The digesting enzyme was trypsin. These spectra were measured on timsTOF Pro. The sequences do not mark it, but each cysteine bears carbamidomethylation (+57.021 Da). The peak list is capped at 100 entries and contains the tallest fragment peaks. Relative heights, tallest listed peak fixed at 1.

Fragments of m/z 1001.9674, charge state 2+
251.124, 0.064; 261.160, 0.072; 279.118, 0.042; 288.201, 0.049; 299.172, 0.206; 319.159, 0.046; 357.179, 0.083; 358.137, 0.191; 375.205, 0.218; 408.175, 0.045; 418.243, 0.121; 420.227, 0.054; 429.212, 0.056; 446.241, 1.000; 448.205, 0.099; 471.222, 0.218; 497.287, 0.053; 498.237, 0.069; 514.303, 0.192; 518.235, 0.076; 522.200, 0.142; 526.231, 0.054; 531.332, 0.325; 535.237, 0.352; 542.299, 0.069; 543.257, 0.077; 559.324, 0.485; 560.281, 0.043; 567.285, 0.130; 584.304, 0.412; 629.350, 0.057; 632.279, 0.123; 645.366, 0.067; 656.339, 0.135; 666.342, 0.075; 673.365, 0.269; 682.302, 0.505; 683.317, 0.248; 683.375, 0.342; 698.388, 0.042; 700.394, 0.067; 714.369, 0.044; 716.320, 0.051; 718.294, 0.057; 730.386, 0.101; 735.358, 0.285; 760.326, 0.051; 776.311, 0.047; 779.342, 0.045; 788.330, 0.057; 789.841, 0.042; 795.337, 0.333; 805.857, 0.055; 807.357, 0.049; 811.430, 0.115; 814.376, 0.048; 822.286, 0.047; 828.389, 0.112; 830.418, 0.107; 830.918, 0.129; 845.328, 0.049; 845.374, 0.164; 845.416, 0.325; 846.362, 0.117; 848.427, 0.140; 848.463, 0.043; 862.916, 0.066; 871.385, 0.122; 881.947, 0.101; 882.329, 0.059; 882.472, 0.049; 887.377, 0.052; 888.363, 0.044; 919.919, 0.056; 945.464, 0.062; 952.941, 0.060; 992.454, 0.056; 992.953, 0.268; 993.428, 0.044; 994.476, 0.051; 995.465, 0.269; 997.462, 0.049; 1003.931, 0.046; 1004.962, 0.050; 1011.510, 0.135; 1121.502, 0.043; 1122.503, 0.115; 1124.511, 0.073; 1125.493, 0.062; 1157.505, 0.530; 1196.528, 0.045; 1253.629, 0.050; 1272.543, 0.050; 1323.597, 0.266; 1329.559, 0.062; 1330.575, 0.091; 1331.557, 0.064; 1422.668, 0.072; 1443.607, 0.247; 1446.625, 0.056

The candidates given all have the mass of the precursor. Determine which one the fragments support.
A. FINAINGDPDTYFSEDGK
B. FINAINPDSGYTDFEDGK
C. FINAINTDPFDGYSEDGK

Chosen: A (FINAINGDPDTYFSEDGK). The b and y ion matches total 13 for A, 8 for B and 9 for C.

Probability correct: 90%
Fragment assignments: 261.160 [b2]; 299.172 [int INA]; 319.159 [y3]; 375.205 [b3]; 418.243 [a4]; 429.212 [b4-17]; 446.241 [b4]; 448.205 [y4]; 531.332 [a5]; 535.237 [y5]; 542.299 [b5-17]; 559.324 [b5]; 656.339 [b6-17]; 673.365 [b6]; 682.302 [y6]; 730.386 [b7]; 779.342 [y14^2+]; 805.857 [y15-18^2+]; 828.389 [b8-17]; 845.374 [y7]; 845.416 [b8]; 919.919 [y17-17^2+]; 992.953 [parent-18^2+]